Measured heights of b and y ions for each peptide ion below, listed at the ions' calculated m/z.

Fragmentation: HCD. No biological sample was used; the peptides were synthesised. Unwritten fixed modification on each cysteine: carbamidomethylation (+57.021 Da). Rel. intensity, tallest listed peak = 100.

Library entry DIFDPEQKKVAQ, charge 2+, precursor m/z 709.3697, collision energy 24
147.0764 19 y1
218.1135 24 y2
229.1183 43 b2
317.1819 5 y3
376.1867 11 b3
445.2769 7 y4
464.2665 100 y8²⁺
491.2137 28 b4
521.7800 25 y9²⁺
551.2824 3 b9²⁺
573.3719 5 y5
588.2664 1 b5
595.3142 61 y10²⁺
600.8166 25 b10²⁺
636.3351 40 b11²⁺
651.8563 20 y11²⁺
717.3090 2 b6
830.4730 3 y7
845.3676 2 b7
927.5258 49 y8
973.4625 1 b8
1042.5527 10 y9
1101.5575 6 b9
1189.6212 5 y10
1200.6259 9 b10
1271.6631 4 b11

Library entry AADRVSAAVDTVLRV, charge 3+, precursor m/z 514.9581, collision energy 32
118.0863 18 y1
143.0815 10 b2
258.1085 20 b3
274.1874 8 y2
300.6586 3 b6²⁺
336.1772 8 b7²⁺
371.6957 4 b8²⁺
387.2714 40 y3
414.2096 5 b4
436.7636 6 y8²⁺
486.3398 28 y4
515.7982 6 y10²⁺
529.2673 7 b11²⁺
587.3875 41 y5
600.3100 13 b6
671.3471 37 b7
700.8964 17 y13²⁺
702.4145 100 y6
736.4150 9 y14²⁺
742.3842 92 b8
801.4828 18 y7
841.4526 10 b9
872.5200 7 y8
956.4796 9 b10
1057.5272 5 b11

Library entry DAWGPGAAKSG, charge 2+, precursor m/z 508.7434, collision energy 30
163.0713 10 y2
187.0713 13 b2
291.1663 15 y3
294.1610 39 y7²⁺
322.6718 3 y8²⁺
362.2034 11 y4
373.1506 14 b3
415.7114 20 y9²⁺
430.1721 32 b4
433.2405 4 y5
490.2620 8 y6
587.3148 74 y7
644.3362 100 y8
655.2834 3 b7
726.3206 2 b8
830.4155 14 y9

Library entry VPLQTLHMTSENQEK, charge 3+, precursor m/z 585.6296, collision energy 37
147.1128 36 y1
197.1284 25 b2
276.1554 23 y2
310.2125 5 b3
395.2345 8 b7²⁺
404.2140 12 y3
438.2711 6 b4
518.2569 27 y4
552.2429 54 y9²⁺
608.7850 10 y10²⁺
647.2995 12 y5
652.4028 7 b6
659.3088 16 y11²⁺
723.3381 27 y12²⁺
734.3315 51 y6
779.8801 56 y13²⁺
789.4617 5 b7
828.4065 19 y14²⁺
835.3792 100 y7
966.4197 75 y8
1103.4786 67 y9
1216.5626 17 y10
1317.6104 16 y11

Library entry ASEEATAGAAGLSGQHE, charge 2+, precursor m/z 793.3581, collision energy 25
148.0604 2 y1
159.0764 5 b2
285.1194 11 y2
288.1190 6 b3
413.1779 5 y3
417.1616 22 b4
470.1994 25 y4
488.1987 20 b5
549.7623 2 y12²⁺
557.2314 30 y5
589.2464 14 b6
649.8022 2 y14²⁺
660.2835 13 b7
670.3155 9 y6
714.3235 4 y15²⁺
717.3050 9 b8
719.8315 1 b16²⁺
727.3369 49 y7
788.3421 13 b9
798.3741 47 y8
859.3792 8 b10
869.4112 21 y9
916.4007 3 b11
926.4326 100 y10
997.4697 49 y11
1029.4847 3 b12
1098.5175 48 y12
1116.5167 3 b13
1169.5546 20 y13
1298.5972 5 y14

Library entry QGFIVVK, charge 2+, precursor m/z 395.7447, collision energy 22
147.1128 44 y1
186.0873 4 b2
229.6705 2 y4²⁺
246.1812 54 y2
303.2047 10 y5²⁺
331.7154 1 y6²⁺
333.1557 3 b3
345.2496 100 y3
458.3337 25 y4
545.3082 3 b5
605.4021 15 y5
644.3766 2 b6
662.4236 17 y6